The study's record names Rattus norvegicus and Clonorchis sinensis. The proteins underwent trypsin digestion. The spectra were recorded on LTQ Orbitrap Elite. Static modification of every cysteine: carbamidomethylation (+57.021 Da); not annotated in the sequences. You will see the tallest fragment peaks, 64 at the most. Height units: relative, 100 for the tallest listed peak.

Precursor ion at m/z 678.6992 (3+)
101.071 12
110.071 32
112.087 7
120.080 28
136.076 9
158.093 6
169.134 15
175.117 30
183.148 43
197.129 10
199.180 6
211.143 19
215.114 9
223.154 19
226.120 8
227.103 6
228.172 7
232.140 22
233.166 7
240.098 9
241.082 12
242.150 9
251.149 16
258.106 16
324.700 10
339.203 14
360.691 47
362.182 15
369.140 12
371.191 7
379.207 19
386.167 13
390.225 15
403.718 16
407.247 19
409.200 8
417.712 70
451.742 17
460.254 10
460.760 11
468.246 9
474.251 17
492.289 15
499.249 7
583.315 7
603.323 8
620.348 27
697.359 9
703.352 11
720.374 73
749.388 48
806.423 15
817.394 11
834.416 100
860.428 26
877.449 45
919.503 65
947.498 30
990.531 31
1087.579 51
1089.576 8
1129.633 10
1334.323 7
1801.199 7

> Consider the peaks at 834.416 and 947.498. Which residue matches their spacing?
Subtraction gives 113.082, which matches the residue mass of leucine or isoleucine (L/I) (113.084).

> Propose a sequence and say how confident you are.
{"HLRPTDNLPLQEQLFGR": "99%"}

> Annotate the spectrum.
* 175.117 = y1+
* 232.140 = y2+
* 379.207 = y3+
* 492.289 = y4+
* 620.348 = y5+
* 749.388 = y6+
* 877.449 = y7+
* 990.531 = y8+
* 1087.579 = y9+
* 251.149 = b2+
* 407.247 = b3+
* 720.374 = b6+
* 360.691 = b6++
* 834.416 = b7+
* 417.712 = b7++
* 947.498 = b8+
* 474.251 = b8++
* 158.093 = y1-NH3+
* 215.114 = y2-NH3+
* 362.182 = y3-NH3+
* 603.323 = y5-NH3+
* 860.428 = y7-NH3+
* 390.225 = b3-NH3+
* 703.352 = b6-NH3+
* 817.394 = b7-NH3+
* 409.200 = b7-NH3++
* 223.154 = a2+
* 806.423 = a7+
* 919.503 = a8+
* 183.148 = LP-CO internal
* 211.143 = LP internal
* 240.098 = QE-H2O internal
* 242.150 = LQ internal
* 258.106 = QE internal
* 339.203 = PLQ internal
* 371.191 = LQE internal
* 386.167 = QEQ internal
* 468.246 = PLQE internal
* 499.249 = LQEQ internal
* 101.071 = Imm-Q
* 110.071 = Imm-H
* 112.087 = Imm-R-NH3
* 120.080 = Imm-F

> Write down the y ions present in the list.
y1, y2, y3, y4, y5, y6, y7, y8 and y9.